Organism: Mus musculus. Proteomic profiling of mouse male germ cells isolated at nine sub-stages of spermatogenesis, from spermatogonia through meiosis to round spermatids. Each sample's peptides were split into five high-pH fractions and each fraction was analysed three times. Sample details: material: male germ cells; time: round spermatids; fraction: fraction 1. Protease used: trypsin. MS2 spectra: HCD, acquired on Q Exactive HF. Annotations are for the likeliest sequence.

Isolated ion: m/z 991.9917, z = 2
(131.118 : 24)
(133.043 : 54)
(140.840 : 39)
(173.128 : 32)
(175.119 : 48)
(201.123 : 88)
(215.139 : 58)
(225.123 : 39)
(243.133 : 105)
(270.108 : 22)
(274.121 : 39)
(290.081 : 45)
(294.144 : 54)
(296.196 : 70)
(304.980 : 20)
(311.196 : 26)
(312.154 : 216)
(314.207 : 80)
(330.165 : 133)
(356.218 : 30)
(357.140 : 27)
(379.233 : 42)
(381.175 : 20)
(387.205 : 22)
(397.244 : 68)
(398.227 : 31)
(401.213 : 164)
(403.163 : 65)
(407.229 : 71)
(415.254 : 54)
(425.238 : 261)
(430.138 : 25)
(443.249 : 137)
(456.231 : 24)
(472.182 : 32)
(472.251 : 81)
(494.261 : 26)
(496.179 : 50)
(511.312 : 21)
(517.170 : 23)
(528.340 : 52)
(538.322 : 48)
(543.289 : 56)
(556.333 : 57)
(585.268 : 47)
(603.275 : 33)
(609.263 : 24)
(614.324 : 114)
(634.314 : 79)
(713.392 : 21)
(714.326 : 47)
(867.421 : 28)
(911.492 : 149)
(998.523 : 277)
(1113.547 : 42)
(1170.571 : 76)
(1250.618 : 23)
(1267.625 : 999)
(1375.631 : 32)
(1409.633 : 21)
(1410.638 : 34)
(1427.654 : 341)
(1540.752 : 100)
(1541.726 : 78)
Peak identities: 175.12 is y1, 401.21 is y3, 472.25 is y4, 543.29 is y5, 614.32 is y6, 713.39 is y7, 911.49 is y9, 998.52 is y10, 1113.55 is y11, 1170.57 is y12, 1267.63 is y13, 634.31 is y13(2+), 1427.65 is y14, 714.33 is y14(2+), 1540.75 is y15, 243.13 is b2, 330.17 is b3, 443.25 is b4, 556.33 is b5, 1409.63 is y14-H2O, 1410.64 is y14-NH3, 225.12 is b2-H2O, 312.15 is b3-H2O, 425.24 is b4-H2O, 538.32 is b5-H2O, 215.14 is a2, 415.25 is a4, 528.34 is a5, 173.13 is internal LS-CO, 201.12 is internal LS, 270.11 is internal PGD, 274.12 is internal LC(cam), 296.20 is internal LSL-H2O, 314.21 is internal LSL, 357.14 is internal PGDS, 387.21 is internal LLC(cam), 430.14 is internal C(cam)PGD, 133.04 is imm C(cam)
Candidate peptides:
  ELSLLC(cam)PGDSPTVAAAPER, 99%
Modified residues: carbamidomethylation on C6; Calculated monoisotopic mass: 1981.9779 Da; Mass error: -4.6 ppm; Backbone bonds with an ion: 15 of 18; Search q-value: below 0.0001; Species: Mus musculus; Measured neutral mass: 1981.969 Da